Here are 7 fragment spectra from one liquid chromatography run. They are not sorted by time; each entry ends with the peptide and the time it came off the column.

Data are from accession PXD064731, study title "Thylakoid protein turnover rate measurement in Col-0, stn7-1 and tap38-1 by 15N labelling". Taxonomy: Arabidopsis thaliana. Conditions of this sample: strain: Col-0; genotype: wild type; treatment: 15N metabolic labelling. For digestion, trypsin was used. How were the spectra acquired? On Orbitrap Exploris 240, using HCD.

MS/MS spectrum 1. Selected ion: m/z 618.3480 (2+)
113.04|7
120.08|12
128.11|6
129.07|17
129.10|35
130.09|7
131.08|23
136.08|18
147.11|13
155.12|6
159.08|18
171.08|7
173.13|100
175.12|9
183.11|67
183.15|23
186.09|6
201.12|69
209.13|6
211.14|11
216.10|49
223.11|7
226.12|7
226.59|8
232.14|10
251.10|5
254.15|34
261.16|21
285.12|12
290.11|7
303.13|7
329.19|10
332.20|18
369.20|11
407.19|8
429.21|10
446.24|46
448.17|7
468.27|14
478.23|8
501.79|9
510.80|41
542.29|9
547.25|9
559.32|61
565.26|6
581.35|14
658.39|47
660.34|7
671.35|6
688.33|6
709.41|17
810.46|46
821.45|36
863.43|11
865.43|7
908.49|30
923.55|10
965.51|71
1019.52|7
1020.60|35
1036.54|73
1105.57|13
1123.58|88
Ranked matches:
1. TNPLTQIVHGR, probability 0.99
Fragment annotation: 216.10 = b2; 810.46 = y7; 510.80 = y9 2+; 1020.60 = y9; 709.41 = y6; 468.27 = y4; 581.35 = y5; 369.20 = y3; 232.14 = y2; 923.55 = y8; 175.12 = y1; 501.79 = y9-H2O 2+
tR = 29.1 min

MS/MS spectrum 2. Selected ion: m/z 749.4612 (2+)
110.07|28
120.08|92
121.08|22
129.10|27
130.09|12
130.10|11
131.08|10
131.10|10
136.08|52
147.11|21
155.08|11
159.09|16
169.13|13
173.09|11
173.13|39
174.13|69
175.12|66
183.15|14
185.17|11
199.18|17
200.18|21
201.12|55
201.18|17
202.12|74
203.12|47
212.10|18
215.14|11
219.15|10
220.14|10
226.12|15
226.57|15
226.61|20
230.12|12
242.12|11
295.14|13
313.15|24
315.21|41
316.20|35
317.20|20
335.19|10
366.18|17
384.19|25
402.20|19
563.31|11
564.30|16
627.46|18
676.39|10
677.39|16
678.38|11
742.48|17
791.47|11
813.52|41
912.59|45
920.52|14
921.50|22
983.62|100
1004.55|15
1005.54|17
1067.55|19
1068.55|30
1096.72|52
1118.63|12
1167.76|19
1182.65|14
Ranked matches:
1. ASATAIAVADILLLR, probability 0.99
Fragment annotation: 983.62 = y9; 202.12 = a3; 175.12 = y1; 1096.72 = y10; 912.59 = y8; 813.52 = y7; 384.19 = b5-H2O; 313.15 = b4-H2O; 1167.76 = y11; 402.20 = b5; 627.46 = y5; 212.10 = b3-H2O; 742.48 = y6; 230.12 = b3; 131.08 = a2
tR = 80.1 min

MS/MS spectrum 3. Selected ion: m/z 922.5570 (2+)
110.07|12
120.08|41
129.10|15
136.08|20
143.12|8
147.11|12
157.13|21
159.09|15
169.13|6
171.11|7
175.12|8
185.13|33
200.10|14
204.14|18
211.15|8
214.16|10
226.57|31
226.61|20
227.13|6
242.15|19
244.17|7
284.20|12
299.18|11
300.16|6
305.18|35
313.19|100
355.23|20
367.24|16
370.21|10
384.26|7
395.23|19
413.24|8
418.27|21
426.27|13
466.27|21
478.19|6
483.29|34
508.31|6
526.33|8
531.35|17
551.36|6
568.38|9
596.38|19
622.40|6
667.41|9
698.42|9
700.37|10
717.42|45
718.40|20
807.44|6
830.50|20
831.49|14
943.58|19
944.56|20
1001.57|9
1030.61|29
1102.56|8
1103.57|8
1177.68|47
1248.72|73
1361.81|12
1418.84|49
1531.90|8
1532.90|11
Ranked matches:
1. LAQLGIAFSLIGEIITGK, probability 0.99
Fragment annotation: 313.19 = b3; 1248.72 = y12; 1418.84 = y14; 1177.68 = y11; 717.42 = y7; 120.08 = F immonium; 305.18 = y3; 483.29 = b5; 185.13 = b2; 1030.61 = y10; 157.13 = a2; 418.27 = y4; 466.27 = b5-NH3; 830.50 = y8; 355.23 = internal LGIA; 596.38 = b6; 943.58 = y9; 242.15 = internal QL; 204.14 = y2; 531.35 = y5; 129.10 = y1-H2O; 200.10 = internal AQ; 426.27 = b4; 147.11 = y1; 1361.81 = y13; 284.20 = internal LGI; 1532.90 = y15 M+1; 214.16 = internal QL-CO; 370.21 = internal AQLG; 568.38 = a6; 667.41 = b7; 143.12 = internal LG-CO; 1531.90 = y15; 171.11 = internal LG; 300.16 = internal IGE
tR = 114.5 min

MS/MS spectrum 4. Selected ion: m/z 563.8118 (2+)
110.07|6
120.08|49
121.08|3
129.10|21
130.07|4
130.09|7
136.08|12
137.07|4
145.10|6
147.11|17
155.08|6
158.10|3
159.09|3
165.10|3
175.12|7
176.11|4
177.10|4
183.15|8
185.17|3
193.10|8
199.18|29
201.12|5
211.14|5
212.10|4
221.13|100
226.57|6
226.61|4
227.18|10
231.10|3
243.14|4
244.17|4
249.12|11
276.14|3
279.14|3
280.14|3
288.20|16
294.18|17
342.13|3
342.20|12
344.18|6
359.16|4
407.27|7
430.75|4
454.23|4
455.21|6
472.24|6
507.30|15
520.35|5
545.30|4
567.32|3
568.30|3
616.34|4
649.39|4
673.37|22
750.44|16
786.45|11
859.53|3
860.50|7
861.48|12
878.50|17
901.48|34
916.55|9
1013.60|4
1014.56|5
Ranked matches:
1. TFQTELIFK, probability 0.99
Fragment annotation: 221.13 = a2; 120.08 = F immonium; 129.10 = y1-H2O; 878.50 = y7; 147.11 = y1; 294.18 = y2; 750.44 = y6; 861.48 = y7-NH3; 249.12 = b2; 407.27 = y3; 130.09 = y1-NH3; 472.24 = internal QTEL; 344.18 = internal TEL; 520.35 = y4; 430.75 = y7-H2O 2+; 359.16 = internal QTE; 649.39 = y5; 243.14 = internal EL; 276.14 = internal FQ; 231.10 = internal TE
Probable co-eluting peptide: IIDLGAAADLR (2+), giving 175.12 = y1; 227.18 = b2; 288.20 = y2; 342.20 = b3; 545.30 = y5; 616.34 = y6; 673.37 = y7; 786.45 = y8; 901.48 = y9; 1014.56 = y10
tR = 48.1 min

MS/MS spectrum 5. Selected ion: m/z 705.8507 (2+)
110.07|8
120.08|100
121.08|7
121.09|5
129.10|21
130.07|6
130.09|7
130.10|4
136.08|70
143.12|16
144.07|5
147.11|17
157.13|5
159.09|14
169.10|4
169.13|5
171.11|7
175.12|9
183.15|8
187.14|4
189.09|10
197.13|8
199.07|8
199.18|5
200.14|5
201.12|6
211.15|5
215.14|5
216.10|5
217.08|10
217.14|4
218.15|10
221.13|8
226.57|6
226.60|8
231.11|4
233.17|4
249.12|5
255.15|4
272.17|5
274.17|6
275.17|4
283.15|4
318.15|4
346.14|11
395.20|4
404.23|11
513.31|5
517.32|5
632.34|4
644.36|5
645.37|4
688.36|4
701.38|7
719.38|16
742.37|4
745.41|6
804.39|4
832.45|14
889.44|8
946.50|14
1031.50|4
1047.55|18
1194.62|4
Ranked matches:
1. DTFTNLSDIWAK, probability 0.99
Fragment annotation: 120.08 = F immonium; 129.10 = y1-H2O; 1047.55 = y9; 147.11 = y1; 719.38 = y6; 946.50 = y8; 832.45 = y7; 159.09 = W immonium; 346.14 = b3-H2O; 404.23 = y3; 218.15 = y2; 189.09 = a2; 217.08 = b2; 221.13 = internal TF-CO; 199.07 = b2-H2O; 130.09 = y1-NH3; 201.12 = y2-NH3; 249.12 = internal TF; 216.10 = internal TN; 121.09 = F immonium M+1; 200.14 = y2-H2O; 517.32 = y4; 231.11 = internal TF-H2O; 632.34 = y5; 1194.62 = y10
tR = 66.7 min

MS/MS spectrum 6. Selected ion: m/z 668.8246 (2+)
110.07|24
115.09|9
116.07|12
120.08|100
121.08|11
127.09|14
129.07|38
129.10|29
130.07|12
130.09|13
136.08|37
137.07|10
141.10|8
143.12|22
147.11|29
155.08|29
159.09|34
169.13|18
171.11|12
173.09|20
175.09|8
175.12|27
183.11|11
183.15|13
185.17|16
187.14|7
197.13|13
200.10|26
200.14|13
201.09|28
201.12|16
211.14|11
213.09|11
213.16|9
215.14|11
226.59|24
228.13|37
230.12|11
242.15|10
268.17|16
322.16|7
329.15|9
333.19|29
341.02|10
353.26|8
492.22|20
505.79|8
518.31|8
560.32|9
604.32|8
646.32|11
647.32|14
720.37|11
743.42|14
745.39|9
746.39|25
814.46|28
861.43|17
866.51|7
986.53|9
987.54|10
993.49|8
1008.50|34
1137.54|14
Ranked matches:
1. GAAEFDWNIWK, probability 0.99
Fragment annotation: 120.08 = F immonium; 129.07 = b2; 159.09 = W immonium; 1008.50 = y7; 147.11 = y1; 333.19 = y2; 129.10 = y1-H2O; 200.10 = b3; 746.39 = y5; 861.43 = y6; 1137.54 = y8; 130.09 = y1-NH3; 329.15 = b4; 560.32 = y4
tR = 63.2 min

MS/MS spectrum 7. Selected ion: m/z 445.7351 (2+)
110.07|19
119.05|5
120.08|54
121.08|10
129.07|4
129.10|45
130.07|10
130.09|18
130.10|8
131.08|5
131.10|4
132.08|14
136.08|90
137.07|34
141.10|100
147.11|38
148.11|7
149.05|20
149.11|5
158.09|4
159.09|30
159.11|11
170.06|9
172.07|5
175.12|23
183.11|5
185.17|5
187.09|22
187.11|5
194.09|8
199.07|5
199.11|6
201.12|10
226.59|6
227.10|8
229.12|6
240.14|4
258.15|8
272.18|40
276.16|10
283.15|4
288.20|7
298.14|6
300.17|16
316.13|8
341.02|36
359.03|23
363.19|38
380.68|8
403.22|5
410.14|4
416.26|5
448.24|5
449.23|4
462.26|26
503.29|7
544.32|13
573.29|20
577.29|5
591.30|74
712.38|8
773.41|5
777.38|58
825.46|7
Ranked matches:
1. LWEVSEK, probability 0.99
Fragment annotation: 591.30 = y5; 777.38 = y6; 129.10 = y1-H2O; 272.18 = a2; 147.11 = y1; 363.19 = y3; 159.09 = W immonium; 462.26 = y4; 573.29 = y5-H2O; 130.09 = y1-NH3; 300.17 = b2; 276.16 = y2; 258.15 = y2-H2O; 380.68 = y6-NH3 2+
tR = 26.5 min